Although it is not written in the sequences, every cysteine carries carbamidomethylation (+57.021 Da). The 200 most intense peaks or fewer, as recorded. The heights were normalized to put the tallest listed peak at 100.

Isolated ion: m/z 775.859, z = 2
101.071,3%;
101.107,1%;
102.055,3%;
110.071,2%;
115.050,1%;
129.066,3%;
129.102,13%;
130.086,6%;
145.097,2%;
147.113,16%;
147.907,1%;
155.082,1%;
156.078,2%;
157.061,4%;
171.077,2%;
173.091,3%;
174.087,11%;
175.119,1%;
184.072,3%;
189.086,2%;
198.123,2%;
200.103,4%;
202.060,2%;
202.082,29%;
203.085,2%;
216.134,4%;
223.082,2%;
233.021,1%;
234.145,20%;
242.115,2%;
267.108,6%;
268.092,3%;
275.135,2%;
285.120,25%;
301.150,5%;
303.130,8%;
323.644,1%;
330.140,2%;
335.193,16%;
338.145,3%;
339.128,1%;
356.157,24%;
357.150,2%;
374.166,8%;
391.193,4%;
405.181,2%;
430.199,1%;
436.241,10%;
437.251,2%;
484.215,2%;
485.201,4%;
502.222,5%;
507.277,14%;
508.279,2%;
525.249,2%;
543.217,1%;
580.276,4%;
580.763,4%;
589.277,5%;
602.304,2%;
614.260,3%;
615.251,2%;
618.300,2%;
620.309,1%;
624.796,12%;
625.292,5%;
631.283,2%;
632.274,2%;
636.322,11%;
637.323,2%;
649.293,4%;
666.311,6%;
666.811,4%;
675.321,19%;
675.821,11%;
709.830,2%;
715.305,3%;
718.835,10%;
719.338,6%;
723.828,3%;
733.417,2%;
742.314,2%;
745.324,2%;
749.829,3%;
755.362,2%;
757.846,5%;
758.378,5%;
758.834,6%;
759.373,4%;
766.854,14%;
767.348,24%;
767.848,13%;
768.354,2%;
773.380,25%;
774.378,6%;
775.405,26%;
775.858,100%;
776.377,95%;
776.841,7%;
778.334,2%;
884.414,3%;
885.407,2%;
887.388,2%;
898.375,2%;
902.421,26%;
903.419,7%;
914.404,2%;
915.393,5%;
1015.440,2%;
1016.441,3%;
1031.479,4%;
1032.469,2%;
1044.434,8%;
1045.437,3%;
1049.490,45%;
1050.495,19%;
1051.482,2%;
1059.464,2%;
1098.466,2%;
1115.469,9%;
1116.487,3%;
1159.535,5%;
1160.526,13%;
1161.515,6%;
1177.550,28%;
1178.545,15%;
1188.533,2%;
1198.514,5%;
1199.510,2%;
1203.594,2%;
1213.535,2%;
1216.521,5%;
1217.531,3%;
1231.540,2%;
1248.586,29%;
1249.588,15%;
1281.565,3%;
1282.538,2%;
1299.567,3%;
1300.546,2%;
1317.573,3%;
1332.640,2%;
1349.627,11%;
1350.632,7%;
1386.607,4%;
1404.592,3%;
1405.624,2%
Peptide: NSTAQFEHEATTSK (high)
Theoretical neutral mass: 1549.7009 Da | Explained intensity: 77% | Neutral mass: 1549.703 Da | Residues the ladder does not order: none
Explained peaks: 147.11 y1; 234.15 y2; 335.19 y3; 436.24 y4; 507.28 y5; 636.32 y6; 773.38 y7; 902.42 y8; 1049.49 y9; 525.25 y9^2; 1177.55 y10; 589.28 y10^2; 1248.59 y11; 624.80 y11^2; 1349.63 y12; 675.32 y12^2; 718.84 y13^2; 202.08 b2; 303.13 b3; 374.17 b4; 502.22 b5; 649.29 b6; 778.33 b7; 915.39 b8; 1044.43 b9; 1115.47 b10; 1216.52 b11; 1317.57 b12; 1404.59 b13; 129.10 y1-18; 130.09 y1-17; 216.13 y2-18; 755.36 y7-18; 884.41 y8-18; 1031.48 y9-18; 1032.47 y9-17; 1159.54 y10-18; 1160.53 y10-17; 580.28 y10-18^2; 580.76 y10-17^2; 666.31 y12-18^2; 709.83 y13-18^2; 184.07 b2-18; 285.12 b3-18; 356.16 b4-18; 484.22 b5-18; 485.20 b5-17; 631.28 b6-18; 632.27 b6-17; 898.38 b8-17; 1198.51 b11-18; 1299.57 b12-18; 1300.55 b12-17; 174.09 a2; 275.14 a3; 1016.44 a9; 1188.53 a11; 766.85 precursor-18^2; 767.35 precursor-17^2; 775.86 precursor^2; 145.10 internal TA-28; 155.08 internal TA-18; 171.08 internal ST-18; 173.09 internal TA; 189.09 internal ST; 200.10 internal AQ; 267.11 internal EH; 301.15 internal TAQ; 338.15 internal HEA; 543.22 internal FEHE; 101.07 imm Q; 101.11 imm K; 102.06 imm E; 110.07 imm H; 203.09 b2 iso1; 508.28 y5 iso1; 625.29 y11^2 iso1; 637.32 y6 iso1; 666.81 y12-18^2 iso1; 675.82 y12^2 iso1; 719.34 y13^2 iso1; 767.85 precursor-17^2 iso1; 768.35 precursor-17^2 iso2; 774.38 y7 iso1; 903.42 y8 iso1; 1045.44 b9 iso1; 1050.50 y9 iso1; 1178.55 y10 iso1; 1199.51 b11-18 iso1; 1217.53 b11 iso1; 1249.59 y11 iso1; 1350.63 y12 iso1

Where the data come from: Proteolysis was carried out with trypsin. Spectra were acquired by HCD fragmentation; the instrument was Orbitrap Exploris 480.